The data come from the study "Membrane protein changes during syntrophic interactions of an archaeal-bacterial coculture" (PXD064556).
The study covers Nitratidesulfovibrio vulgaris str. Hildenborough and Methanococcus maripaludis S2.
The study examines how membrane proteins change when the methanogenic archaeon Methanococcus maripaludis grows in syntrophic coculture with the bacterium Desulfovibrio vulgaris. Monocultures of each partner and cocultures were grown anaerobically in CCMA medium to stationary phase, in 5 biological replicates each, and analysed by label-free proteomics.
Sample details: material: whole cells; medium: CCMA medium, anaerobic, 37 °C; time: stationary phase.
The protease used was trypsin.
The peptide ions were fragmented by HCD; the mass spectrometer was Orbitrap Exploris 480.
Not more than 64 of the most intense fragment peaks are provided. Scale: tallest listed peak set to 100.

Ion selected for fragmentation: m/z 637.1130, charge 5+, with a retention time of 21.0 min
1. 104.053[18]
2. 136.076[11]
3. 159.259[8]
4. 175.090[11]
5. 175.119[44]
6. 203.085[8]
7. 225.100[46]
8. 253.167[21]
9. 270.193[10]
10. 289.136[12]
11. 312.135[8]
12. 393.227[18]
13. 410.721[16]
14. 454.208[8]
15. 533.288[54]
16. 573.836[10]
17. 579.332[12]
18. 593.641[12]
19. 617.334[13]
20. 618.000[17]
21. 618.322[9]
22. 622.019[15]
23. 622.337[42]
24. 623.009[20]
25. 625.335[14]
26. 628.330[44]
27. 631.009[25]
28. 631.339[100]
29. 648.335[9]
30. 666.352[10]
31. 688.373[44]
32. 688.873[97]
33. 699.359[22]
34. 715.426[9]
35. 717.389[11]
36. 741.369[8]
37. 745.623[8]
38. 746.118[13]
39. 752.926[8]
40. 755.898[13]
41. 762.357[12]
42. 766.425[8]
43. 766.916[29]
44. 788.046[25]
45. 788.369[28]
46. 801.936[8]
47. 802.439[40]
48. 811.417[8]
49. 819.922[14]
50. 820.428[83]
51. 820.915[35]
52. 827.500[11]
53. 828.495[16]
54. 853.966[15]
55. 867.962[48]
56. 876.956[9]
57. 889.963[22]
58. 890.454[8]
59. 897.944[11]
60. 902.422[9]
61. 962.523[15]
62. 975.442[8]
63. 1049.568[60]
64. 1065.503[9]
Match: MATVVDRQNKDEPGYRPMSADPGSSVAFR [probable]
Modified residues: none; Calculated monoisotopic mass: 3180.5081 Da; Precursor error: +6.5 ppm; Intensity explained: 21%; Bond coverage: 7 of 28; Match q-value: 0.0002; Neutral mass: 3180.529 Da; Order taken from the database: M1-A2, T3-E12, P13-D21, P22-G23, S25-V26, A27-F28
Marked peaks:
820.43	y8
175.12	y1
788.05	b21+++
393.23	y3
104.05	imm. M
410.72	y8++
579.33	y5
762.36	b14-H2O++
897.94	y17++
136.08	imm. Y
175.09	a2
666.35	y6
648.34	y6-H2O
203.09	b2